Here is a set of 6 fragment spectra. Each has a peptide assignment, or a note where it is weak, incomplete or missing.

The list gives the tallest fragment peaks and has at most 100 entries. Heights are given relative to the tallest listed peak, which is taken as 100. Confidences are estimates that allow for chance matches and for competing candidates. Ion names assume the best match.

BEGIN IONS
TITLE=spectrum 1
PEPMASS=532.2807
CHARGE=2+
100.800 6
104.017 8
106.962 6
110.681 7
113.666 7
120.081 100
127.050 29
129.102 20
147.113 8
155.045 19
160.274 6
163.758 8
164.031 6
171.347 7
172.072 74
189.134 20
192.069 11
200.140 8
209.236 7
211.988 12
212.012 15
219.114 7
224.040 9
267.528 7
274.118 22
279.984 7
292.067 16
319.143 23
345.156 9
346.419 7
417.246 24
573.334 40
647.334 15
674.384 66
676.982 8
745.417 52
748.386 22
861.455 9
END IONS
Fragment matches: 120.081 imm(F), 172.072 b2+, 674.384 y6+, 745.417 y7+, 573.334 y5+, 417.246 y3+, 319.143 b3+, 189.134 y1+, 155.045 b2-NH3+, 219.114 internal FA
Hits:
1) GNFATGVVER[+14.0157] - 0.75
2) GNFATGVVE[+14.0157]R - 0.15
Neutral mass: 1062.547 Da

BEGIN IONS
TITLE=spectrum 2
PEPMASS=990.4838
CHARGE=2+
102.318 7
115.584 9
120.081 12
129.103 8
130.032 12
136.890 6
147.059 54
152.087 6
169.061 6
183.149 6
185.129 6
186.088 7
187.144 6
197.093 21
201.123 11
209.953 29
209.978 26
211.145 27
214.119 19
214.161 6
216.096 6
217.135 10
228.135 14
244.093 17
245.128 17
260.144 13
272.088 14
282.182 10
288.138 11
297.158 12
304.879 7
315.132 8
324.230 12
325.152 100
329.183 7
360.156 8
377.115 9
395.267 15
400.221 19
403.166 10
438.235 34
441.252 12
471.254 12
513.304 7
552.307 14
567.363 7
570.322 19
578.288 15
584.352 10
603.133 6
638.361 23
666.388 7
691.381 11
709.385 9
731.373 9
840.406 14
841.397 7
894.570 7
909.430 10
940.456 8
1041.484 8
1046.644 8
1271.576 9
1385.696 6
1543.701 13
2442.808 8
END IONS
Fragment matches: 325.152 b3+, 438.235 b4+, 197.093 b2+, 400.221 internal QIGT, 578.288 b6-H2O+, 297.158 a3+, 120.081 imm(F), 201.123 y2-NH3+, 691.381 b7-H2O+, 709.385 b7+, 1271.576 y11+, 129.103 y1-H2O+, 1041.484 y9+, 940.456 y8+
Hits:
1) VN[-17.0265]QIGTLTETFDAIEM[+15.9949]AK - 0.20
2) VNQ[-17.0265]IGTLTETFDAIEM[+15.9949]AK - 0.20
3) something unlisted - 0.60
Neutral mass: 1978.953 Da

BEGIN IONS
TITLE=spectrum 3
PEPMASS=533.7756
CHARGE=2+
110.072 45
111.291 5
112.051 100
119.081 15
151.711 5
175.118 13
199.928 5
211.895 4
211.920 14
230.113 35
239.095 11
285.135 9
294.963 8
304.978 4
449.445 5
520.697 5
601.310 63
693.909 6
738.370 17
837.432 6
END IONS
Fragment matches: 601.310 y4+, 110.072 imm(H), 230.113 b2+, 738.370 y5+, 175.118 y1+, 837.432 y6+
Hits:
1) TQVHPWE[+14.0157]R - 0.85
2) something unlisted - 0.15
Modifications: methylation on E7 | Neutral mass: 1065.537 Da

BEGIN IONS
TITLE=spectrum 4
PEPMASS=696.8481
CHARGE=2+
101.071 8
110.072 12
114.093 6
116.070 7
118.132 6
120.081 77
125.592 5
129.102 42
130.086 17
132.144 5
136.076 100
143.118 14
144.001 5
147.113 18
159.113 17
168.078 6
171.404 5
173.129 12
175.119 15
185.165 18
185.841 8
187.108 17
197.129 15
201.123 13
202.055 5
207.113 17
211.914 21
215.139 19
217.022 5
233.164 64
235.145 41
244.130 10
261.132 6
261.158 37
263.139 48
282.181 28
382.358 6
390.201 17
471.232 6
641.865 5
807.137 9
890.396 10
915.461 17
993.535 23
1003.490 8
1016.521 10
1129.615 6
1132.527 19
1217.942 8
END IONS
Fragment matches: -
Hits: none found
Neutral mass: 1391.682 Da

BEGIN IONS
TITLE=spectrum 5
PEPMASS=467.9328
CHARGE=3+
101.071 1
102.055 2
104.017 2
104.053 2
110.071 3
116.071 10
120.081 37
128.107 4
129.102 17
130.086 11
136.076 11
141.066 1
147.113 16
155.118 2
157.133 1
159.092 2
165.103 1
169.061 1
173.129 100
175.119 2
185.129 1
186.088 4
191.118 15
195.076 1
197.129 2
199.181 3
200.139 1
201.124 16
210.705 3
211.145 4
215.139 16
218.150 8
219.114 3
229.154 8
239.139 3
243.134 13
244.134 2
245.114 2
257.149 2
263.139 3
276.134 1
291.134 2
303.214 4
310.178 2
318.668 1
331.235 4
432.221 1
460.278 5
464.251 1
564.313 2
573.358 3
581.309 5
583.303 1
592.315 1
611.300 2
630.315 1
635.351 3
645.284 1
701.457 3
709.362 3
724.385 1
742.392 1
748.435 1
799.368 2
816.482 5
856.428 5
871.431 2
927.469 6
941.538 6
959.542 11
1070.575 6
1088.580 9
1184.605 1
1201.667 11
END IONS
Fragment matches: 173.129 a2+, 129.102 y1-H2O+, 147.113 y1+, 201.124 b2+, 215.139 internal LE-CO, 243.134 internal LE, 1201.667 y10+, 959.542 y8+, 130.086 y1-NH3+, 1088.580 y9+, 218.150 y2+, 1070.575 y9-H2O+, 941.538 y8-H2O+, 816.482 y7+, 460.278 y4+, 331.235 y3+, 573.358 y5+, 701.457 y6+, 102.055 imm(E), 157.133 internal LA-CO, 185.129 internal LA, 200.139 y2-H2O+
Hits:
1) SLLEE[+14.0157]DKIELAK - 0.85
2) something unlisted - 0.15
Modifications: methylation on E5 | Neutral mass: 1400.777 Da

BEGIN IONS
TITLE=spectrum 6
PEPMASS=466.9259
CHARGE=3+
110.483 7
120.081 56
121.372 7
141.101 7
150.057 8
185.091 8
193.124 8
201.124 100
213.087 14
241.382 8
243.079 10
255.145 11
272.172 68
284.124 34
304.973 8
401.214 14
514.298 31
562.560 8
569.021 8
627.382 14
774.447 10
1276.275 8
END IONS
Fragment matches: -
Hits: not identified
Neutral mass: 1397.756 Da

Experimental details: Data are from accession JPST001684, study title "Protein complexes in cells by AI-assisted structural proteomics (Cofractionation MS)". Material from Bacillus subtilis subsp. subtilis str. 168 was analysed. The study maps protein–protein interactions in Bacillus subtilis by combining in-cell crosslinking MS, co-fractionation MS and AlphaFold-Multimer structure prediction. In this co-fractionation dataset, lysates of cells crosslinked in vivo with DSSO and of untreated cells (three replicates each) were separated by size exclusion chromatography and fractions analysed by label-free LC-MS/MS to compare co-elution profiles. The protease here was trypsin. Analysis was carried out on Q Exactive.